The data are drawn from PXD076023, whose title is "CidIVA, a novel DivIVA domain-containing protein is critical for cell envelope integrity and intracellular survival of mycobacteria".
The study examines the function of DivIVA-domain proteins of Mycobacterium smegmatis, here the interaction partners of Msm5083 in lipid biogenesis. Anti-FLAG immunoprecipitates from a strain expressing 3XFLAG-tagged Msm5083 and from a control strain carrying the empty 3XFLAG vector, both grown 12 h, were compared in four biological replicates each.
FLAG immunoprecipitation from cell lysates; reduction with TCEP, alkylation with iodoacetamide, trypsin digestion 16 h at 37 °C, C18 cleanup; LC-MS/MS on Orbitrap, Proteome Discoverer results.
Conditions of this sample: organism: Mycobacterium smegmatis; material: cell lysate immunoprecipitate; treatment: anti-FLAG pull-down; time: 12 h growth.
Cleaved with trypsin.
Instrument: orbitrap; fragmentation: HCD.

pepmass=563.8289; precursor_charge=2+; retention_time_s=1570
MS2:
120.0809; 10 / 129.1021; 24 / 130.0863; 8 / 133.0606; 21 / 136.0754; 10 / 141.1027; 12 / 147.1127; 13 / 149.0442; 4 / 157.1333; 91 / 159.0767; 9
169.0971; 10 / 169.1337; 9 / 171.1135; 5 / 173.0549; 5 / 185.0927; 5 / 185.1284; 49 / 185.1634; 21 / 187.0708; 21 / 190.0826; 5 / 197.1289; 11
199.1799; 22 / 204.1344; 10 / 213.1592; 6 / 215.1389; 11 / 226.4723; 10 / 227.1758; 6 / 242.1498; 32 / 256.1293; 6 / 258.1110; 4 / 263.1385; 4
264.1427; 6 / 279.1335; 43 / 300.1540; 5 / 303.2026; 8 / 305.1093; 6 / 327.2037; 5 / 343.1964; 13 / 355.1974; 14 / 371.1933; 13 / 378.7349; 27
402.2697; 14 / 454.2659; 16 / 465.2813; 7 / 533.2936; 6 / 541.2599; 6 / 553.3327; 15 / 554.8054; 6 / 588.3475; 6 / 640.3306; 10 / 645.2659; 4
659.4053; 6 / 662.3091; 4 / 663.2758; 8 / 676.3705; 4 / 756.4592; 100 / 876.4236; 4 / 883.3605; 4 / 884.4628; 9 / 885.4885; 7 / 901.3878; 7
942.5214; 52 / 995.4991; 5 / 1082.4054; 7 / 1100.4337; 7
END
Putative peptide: ALGEPSAVVVGK
Estimated probability: 99%
Competing matches: none found
Monoisotopic mass: 1125.6394 Da
Mass error: +3.4 ppm
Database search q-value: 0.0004
Measured neutral mass: 1125.643 Da
Order taken from the database: A1-L2, S6-V8
Assigned peaks: y1-H2O = 129.1021, y1-NH3 = 130.0863, y1 = 147.1127, a2 = 157.1333, int. SA = 159.0767, int. LG = 171.1135, int. PS = 185.0927, b2 = 185.1284, int. GE = 187.0708, y2 = 204.1344, b3 = 242.1498, int. PSA = 256.1293, int. LGE = 300.1540, y3 = 303.2026, a4 = 343.1964, int. PSAV = 355.1974, b4 = 371.1933, y8^2+ = 378.7349, y4 = 402.2697, int. PSAVV = 454.2659, int. PSAVVV = 553.3327, y7 = 659.4053, y8 = 756.4592, y10 = 942.5214